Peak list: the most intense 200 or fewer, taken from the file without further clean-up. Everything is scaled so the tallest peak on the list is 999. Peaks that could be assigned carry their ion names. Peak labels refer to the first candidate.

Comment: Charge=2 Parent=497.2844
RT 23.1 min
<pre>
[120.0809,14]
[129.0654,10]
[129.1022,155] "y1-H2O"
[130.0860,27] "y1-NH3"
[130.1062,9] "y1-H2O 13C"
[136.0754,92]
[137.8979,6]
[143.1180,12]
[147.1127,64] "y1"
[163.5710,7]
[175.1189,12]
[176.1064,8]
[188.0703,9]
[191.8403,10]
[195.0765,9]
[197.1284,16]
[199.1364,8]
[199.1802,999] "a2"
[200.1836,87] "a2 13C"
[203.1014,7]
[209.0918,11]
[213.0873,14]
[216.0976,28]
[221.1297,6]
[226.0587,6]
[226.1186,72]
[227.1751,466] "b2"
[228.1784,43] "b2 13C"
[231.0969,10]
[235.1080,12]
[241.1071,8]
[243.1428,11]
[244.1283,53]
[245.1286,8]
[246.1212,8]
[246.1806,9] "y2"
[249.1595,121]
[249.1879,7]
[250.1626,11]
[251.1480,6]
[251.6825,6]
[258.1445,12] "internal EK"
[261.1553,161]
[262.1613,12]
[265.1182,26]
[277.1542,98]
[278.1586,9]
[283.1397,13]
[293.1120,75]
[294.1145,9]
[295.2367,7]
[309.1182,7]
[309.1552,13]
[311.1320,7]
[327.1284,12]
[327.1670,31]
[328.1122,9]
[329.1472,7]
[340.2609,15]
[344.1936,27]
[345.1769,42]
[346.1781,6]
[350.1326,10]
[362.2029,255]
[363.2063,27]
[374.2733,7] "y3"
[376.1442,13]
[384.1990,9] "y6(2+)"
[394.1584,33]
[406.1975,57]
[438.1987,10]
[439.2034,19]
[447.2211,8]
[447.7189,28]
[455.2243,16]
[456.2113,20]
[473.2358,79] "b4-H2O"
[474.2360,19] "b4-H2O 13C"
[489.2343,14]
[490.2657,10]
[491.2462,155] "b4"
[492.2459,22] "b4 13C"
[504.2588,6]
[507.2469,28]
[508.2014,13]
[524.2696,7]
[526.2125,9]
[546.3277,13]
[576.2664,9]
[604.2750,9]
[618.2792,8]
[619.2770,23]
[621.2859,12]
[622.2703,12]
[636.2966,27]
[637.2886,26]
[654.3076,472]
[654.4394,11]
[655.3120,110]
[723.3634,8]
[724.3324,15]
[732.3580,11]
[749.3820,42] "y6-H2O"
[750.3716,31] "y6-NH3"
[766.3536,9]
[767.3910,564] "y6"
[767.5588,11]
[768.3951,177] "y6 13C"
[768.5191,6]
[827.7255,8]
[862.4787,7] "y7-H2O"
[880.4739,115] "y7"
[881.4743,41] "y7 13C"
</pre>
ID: LITM(diox)EKVK
Probability correct: 0.85
Modified residues: dioxidation on M4 | Theoretical neutral mass: 992.5576 Da | Precursor error: -3.4 ppm | Share of listed intensity explained: 55% | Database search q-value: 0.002 | Protein match: tRNA (guanine(10)-N(2))-methyltransferase TRMT11 (TRMT11, Q7Z4G4) | Location: 410-417 | Taxon: Homo sapiens | Residues whose order the peaks leave open: T3-M4

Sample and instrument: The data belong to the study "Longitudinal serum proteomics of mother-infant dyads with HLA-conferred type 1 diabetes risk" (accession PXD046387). The sample was prepared from Homo sapiens. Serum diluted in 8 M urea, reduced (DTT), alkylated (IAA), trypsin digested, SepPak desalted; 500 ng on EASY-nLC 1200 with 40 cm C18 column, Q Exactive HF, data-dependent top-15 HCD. Recorded for this sample: material: serum; clinical group: HLA-conferred type 1 diabetes risk; time: time of delivery. The enzyme used for digestion was trypsin. The instrument was Q Exactive HF, and the fragmentation method was HCD.